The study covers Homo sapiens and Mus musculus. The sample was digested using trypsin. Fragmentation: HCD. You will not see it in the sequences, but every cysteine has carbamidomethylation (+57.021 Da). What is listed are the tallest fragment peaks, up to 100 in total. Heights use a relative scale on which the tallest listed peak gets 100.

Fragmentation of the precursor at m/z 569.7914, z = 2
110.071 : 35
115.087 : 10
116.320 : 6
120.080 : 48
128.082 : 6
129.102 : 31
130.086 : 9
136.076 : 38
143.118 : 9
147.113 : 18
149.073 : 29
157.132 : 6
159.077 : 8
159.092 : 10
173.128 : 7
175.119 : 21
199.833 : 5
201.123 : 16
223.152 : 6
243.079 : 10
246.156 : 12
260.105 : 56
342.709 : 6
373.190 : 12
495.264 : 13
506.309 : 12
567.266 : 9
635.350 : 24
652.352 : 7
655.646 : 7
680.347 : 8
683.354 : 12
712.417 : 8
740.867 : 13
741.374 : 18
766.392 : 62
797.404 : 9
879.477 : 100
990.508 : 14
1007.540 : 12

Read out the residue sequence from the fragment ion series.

The precursor's neutral mass is 1137.568 Da, given m/z 569.7914 and charge 2+.

y series, C-terminal end first, starting from the mass of water plus a proton (19.018):
y1 175.119: +156.101 = R
y2 246.156: +71.037 = A
y4 506.309: +260.153 = a gap that could be F + L/I
y5 635.350: +129.041 = E
y6 766.392: +131.042 = M
y7 879.477: +113.085 = L/I
y8 1007.540: +128.063 = Q
From the final y ion to the full peptide (MH+): 131.04 = M

b series, reading in from the N-terminus, initial value a proton (1.007):
b2 260.105: +259.098 = a gap that could be C(+57.02) + V, or M + Q
b3 373.190: +113.085 = L/I

Result: MQLME[gap 260.153]AR, incomplete where a mass is shown. Any L could be I.

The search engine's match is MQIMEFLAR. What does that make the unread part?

260.153: FL, 260.152 by calculation
Peptide mass: 1137.567 Da (calculated).

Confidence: 99%
Marked peaks: y7 879.477; y6 766.392; b2 260.105; imm F 120.080; y5 635.350; y1 175.119; y8-17 990.508; y8-18^2 495.264; b3 373.190; y8 1007.540; y4 506.309; y2 246.156; b2-17 243.079